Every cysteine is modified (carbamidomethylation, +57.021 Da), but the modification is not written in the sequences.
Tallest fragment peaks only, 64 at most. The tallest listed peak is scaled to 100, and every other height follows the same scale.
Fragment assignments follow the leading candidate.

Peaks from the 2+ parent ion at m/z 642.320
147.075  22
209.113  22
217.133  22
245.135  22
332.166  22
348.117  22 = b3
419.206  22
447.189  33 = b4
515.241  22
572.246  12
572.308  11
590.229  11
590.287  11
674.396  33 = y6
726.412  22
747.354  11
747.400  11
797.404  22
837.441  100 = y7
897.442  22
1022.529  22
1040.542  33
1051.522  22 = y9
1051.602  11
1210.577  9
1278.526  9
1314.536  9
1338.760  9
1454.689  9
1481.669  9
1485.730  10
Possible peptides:
* MTDVYEGSLIR (90%)
Molecular formula: C55H90N14O19S; Calculated mass: 1282.6227 Da; Share of listed intensity explained: 33%; Neutral mass: 1282.625 Da; Order not shown by the fragments: M1-T2, E6-R11

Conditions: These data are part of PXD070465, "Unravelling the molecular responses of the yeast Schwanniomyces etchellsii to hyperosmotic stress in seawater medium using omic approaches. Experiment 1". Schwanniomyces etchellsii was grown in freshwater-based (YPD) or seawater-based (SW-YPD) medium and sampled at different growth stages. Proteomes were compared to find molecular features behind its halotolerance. Sample details: organism: Schwanniomyces etchellsii; strain: CECT 11406; material: yeast cells. Protease: trypsin. Instrument of acquisition: TripleTOF 6600+.